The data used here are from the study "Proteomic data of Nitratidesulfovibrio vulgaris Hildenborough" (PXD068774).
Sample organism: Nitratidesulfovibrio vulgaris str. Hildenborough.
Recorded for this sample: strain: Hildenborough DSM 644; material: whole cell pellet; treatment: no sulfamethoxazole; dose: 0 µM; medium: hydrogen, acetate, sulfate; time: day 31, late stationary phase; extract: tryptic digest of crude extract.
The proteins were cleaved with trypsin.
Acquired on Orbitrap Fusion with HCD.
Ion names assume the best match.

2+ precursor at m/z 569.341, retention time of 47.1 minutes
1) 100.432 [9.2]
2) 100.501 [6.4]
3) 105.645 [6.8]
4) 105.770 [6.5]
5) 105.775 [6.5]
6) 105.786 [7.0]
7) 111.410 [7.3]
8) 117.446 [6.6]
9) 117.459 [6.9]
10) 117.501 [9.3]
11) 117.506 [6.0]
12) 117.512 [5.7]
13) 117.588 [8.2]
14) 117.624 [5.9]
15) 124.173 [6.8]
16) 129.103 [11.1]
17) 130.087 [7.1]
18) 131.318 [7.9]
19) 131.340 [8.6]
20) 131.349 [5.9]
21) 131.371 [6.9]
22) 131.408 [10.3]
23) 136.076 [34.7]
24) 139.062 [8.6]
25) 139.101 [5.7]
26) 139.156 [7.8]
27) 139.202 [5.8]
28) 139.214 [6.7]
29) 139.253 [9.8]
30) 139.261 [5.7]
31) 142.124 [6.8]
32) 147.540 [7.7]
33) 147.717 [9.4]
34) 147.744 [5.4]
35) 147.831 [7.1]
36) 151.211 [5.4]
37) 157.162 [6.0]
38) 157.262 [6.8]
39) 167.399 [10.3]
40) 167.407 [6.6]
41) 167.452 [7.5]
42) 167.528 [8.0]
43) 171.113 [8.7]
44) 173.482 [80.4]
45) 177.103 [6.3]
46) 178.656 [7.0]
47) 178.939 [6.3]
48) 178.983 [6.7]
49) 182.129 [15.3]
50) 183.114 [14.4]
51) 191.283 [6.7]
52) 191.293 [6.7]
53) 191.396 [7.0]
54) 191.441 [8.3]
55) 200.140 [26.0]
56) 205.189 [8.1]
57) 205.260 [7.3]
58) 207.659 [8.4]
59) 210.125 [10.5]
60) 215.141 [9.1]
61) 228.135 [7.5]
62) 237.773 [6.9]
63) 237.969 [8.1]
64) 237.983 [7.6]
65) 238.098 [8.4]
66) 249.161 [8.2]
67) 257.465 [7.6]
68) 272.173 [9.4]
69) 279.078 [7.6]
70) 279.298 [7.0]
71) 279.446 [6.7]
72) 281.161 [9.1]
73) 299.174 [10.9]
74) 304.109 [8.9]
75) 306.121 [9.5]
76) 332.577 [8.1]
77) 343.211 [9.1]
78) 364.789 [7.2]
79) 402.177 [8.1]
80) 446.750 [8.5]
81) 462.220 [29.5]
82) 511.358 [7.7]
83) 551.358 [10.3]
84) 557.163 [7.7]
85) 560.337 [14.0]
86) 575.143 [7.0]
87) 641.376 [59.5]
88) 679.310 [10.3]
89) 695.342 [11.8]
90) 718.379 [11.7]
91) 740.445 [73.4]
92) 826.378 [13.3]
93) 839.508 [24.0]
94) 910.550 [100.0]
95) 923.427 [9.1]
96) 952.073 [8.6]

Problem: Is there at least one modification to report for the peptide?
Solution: No, none to report.

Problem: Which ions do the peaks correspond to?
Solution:
200.14  a2
210.13  b2-H2O
228.14  b2
272.17  y2
281.16  b3-H2O
299.17  b3
343.21  y3
560.34  prec-H2O++
641.38  y6
740.45  y7
839.51  y8
910.55  y9

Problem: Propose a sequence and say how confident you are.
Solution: QVAVVANLAPR
Estimated probability: 99%
Other contenders: -

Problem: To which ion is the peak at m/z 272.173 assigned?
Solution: You are looking at y2 at m/z 272.173, which corresponds to the last 2 residues (PR), charge 1+.

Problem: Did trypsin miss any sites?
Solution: No site was missed.